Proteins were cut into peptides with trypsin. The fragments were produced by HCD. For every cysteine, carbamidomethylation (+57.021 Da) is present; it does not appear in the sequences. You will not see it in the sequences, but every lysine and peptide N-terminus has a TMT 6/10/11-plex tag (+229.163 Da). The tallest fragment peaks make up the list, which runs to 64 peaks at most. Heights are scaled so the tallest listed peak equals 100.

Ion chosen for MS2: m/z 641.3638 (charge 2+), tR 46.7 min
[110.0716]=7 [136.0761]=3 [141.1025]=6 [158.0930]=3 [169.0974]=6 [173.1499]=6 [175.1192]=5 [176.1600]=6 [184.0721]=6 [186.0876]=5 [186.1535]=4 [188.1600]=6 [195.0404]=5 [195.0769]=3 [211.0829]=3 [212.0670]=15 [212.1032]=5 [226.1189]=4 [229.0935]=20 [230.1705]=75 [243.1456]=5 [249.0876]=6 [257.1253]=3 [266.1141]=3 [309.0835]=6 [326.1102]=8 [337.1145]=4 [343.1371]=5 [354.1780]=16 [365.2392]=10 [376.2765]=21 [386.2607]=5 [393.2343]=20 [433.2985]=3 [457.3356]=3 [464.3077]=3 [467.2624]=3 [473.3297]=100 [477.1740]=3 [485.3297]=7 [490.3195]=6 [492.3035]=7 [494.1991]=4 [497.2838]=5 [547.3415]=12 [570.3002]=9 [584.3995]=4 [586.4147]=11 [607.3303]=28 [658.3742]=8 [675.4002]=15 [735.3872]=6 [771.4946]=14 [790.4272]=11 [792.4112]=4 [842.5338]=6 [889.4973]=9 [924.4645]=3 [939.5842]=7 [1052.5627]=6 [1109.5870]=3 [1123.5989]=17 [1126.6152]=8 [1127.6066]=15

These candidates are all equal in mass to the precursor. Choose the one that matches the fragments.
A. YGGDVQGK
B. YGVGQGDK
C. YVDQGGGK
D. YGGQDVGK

Answer: C
The matched b and y ions number 4 for A, 3 for B, 12 for C and 4 for D.

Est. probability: 0.99
Peak identities:
m/z 230.1705: cleaved tag
m/z 607.3303: b3
m/z 376.2765: y1
m/z 393.2343: b1
m/z 675.4002: y5
m/z 547.3415: y4
m/z 790.4272: y6
m/z 365.2392: a1
m/z 889.4973: y7
m/z 658.3742: y5-NH3
m/z 492.3035: b2
m/z 735.3872: b4
m/z 490.3195: y3
m/z 792.4112: b5
m/z 433.2985: y2
m/z 464.3077: a2
m/z 136.0761: Y immonium